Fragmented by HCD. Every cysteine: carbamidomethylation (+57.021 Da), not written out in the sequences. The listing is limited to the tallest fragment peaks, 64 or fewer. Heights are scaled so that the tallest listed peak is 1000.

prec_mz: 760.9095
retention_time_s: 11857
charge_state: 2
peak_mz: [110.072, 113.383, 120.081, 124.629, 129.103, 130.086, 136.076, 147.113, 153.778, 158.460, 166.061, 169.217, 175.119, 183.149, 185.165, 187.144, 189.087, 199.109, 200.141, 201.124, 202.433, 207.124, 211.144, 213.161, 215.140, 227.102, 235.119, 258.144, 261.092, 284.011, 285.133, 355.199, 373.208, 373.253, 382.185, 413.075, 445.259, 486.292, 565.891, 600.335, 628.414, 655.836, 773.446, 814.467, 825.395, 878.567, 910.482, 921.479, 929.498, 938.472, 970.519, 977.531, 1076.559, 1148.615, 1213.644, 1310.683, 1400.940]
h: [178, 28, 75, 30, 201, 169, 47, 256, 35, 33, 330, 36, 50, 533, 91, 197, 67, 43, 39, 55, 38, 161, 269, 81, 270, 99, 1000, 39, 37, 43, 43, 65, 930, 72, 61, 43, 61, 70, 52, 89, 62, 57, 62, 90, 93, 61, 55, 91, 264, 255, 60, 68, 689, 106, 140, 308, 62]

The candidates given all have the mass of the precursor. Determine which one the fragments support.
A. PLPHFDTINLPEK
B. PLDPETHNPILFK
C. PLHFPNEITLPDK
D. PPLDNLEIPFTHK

Selected: A, PLPHFDTINLPEK. Per candidate, the matched b and y ions number 14 for A, 4 for B, 5 for C and 2 for D.

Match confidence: near certain
Fragment ions: 110.072 = imm. H | 120.081 = imm. F | 129.103 = y1-H2O | 130.086 = y1-NH3 | 147.113 = y1 | 183.149 = a2 | 187.144 = TI-CO internal | 199.109 = PE-CO internal | 207.124 = PH-CO internal | 211.144 = b2 | 215.140 = TI internal | 227.102 = PE internal | 235.119 = PH internal | 258.144 = y2-H2O | 285.133 = HF internal | 355.199 = y3-H2O | 373.208 = y3 | 382.185 = PHF internal | 445.259 = b4 | 486.292 = y4 | 600.335 = y5 | 655.836 = y11++ | 814.467 = y7 | 921.479 = b8 | 929.498 = y8 | 1076.559 = y9 | 1148.615 = b10 | 1213.644 = y10 | 1310.683 = y11